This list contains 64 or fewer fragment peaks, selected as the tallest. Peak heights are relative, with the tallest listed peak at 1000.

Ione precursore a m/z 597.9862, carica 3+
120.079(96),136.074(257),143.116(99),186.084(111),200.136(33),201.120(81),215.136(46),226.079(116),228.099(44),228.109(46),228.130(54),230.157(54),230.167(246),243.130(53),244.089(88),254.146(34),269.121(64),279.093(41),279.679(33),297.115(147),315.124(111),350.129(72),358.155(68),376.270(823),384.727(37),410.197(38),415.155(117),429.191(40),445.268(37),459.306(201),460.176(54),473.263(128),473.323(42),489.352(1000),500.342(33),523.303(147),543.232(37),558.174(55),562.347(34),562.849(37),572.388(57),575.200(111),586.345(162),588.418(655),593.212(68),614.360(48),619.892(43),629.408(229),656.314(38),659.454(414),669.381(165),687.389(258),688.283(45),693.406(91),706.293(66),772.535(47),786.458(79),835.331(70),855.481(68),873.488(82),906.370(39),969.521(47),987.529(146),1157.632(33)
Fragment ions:
mz,ion
376.27,y1
489.35,y2
588.42,y3
659.45,y4
772.54,y5
244.09,b2
315.12,b3
593.21,b5
706.29,b6
835.33,b7
906.37,b8
226.08,b2-H2O
297.12,b3-H2O
460.18,b4-H2O
575.20,b5-H2O
688.28,b6-H2O
186.08,internal-NA
200.14,internal-NL-CO
215.14,internal-LE-CO
228.13,internal-NL
243.13,internal-LE
279.09,internal-YD
350.13,internal-AYD
358.16,internal-DLE
429.19,internal-DLEA
136.07,immonium Y
230.17,whole tag
Proposed peptide: ENAYDLEANLAVLK(tmt)
Assignment confidence: 0.99
Alternative assignments: -
Mods: a TMT 6/10/11-plex tag on K14; Formula: C77[13C]4H131N18[15N]O26; Monoisotopic mass: 1790.9617 Da; Precursor error: -13.9 ppm; Matched intensity: 62%; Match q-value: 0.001; Protein's organism: Mus musculus; Precursor neutral mass: 1790.937 Da

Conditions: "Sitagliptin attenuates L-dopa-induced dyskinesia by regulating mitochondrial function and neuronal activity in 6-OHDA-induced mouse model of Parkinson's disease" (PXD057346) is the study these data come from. Sample organism: Mus musculus. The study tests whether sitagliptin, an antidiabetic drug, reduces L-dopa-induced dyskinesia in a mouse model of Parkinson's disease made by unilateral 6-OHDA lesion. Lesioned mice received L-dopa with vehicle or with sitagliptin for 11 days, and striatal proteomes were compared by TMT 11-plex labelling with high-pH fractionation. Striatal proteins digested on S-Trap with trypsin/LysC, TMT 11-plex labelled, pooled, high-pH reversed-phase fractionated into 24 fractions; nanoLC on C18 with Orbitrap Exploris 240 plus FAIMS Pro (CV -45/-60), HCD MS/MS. Digestion protease: trypsin. Spectra were recorded on Orbitrap Exploris 240 using HCD fragmentation.